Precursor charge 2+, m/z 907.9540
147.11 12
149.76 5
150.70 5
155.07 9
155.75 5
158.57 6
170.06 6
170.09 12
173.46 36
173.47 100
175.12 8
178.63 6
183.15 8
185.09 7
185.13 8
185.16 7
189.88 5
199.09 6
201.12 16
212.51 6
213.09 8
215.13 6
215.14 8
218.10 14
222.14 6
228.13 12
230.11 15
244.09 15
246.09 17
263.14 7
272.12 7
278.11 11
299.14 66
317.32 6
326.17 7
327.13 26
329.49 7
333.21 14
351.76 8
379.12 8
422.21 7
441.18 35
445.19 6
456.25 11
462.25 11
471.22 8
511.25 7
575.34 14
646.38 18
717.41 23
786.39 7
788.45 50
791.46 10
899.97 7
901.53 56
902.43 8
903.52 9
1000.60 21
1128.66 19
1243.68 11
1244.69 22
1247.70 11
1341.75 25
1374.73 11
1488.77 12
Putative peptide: YYNMDQVIAAALESVK
P(correct): 99%
Not ruled out: -
PTMs: none
Theoretical neutral mass: 1813.8920 Da
Precursor error: +0.8 ppm
Backbone bonds with an ion: 13 of 15
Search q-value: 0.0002
Observed mass: 1813.893 Da
Stretches of unproven order: S14-V15
Peak labels: 147.11 = y1 | 185.13 = internal IA | 218.10 = internal NM-CO | 228.13 = internal QV | 244.09 = internal DQ | 246.09 = internal NM | 278.11 = internal YN | 299.14 = a2 | 327.13 = b2 | 333.21 = y3 | 441.18 = b3 | 456.25 = internal DQVI | 462.25 = y4 | 575.34 = y5 | 646.38 = y6 | 717.41 = y7 | 788.45 = y8 | 901.53 = y9 | 1000.60 = y10 | 1128.66 = y11 | 1243.68 = y12 | 1374.73 = y13 | 1488.77 = y14

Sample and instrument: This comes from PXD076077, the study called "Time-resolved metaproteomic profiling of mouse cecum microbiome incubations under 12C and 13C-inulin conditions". Cleavage enzyme: trypsin. Spectra from Orbitrap Fusion, fragmentation method HCD.